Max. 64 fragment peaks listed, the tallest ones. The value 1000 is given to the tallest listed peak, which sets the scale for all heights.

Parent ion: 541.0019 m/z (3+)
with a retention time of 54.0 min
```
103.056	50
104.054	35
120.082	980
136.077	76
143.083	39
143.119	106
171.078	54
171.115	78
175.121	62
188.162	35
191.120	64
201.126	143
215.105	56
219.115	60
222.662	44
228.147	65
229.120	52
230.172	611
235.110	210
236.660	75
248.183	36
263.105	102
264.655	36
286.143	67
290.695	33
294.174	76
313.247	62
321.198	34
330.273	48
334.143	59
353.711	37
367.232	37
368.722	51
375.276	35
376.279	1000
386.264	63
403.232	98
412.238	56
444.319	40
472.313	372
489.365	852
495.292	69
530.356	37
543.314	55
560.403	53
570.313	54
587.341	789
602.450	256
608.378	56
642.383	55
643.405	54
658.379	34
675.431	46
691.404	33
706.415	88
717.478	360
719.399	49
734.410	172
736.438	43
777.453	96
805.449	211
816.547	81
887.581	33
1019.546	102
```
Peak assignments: 120.082 (F immonium), 143.119 (internal-AV-CO), 171.115 (internal-AV), 191.120 (internal-FA-CO), 201.126 (internal-DI-CO), 215.105 (internal-VD), 219.115 (internal-FA), 228.147 (b2-NH3++), 229.120 (internal-DI), 230.172 (whole tag), 235.110 (internal-DF-CO), 236.660 (b2++), 263.105 (internal-DF), 286.143 (internal-AVD), 294.174 (b3++), 334.143 (internal-DFA), 376.279 (y1+), 403.232 (b5++), 444.319 (a2+), 472.313 (b2+), 489.365 (y2+), 570.313 (b3-NH3+), 587.341 (b3+), 602.450 (y3+), 691.404 (internal-K[+229.1629]DFA), 706.415 (a4+), 717.478 (y4+), 734.410 (b4+), 777.453 (a5+), 805.449 (b5+), 816.547 (y5+), 887.581 (y6+), 1019.546 (b7+)
Call: NK[+229.1629]DFAVDIIK[+229.1629] (prob. 99%)
PTMs: a TMT 6/10/11-plex tag on K2 and a TMT 6/10/11-plex tag on K10; Chemical formula: C69[13C]8H127N15[15N]2O20; Bond coverage: 8 of 9; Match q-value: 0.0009; Protein match: Inorganic pyrophosphatase (Ppa1, Q9D819); Residues: 212-221; Order not shown by the fragments: N1-K2

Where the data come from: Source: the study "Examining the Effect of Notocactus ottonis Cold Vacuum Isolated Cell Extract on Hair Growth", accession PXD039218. Recorded for this sample: organism: Mus musculus; material: skin; treatment: vehicle (propylene glycol, ethanol, water); time: 1 week; fraction: 4. The proteins underwent trypsin digestion. The mass spectrometer used was Q Exactive, with HCD as the fragmentation method.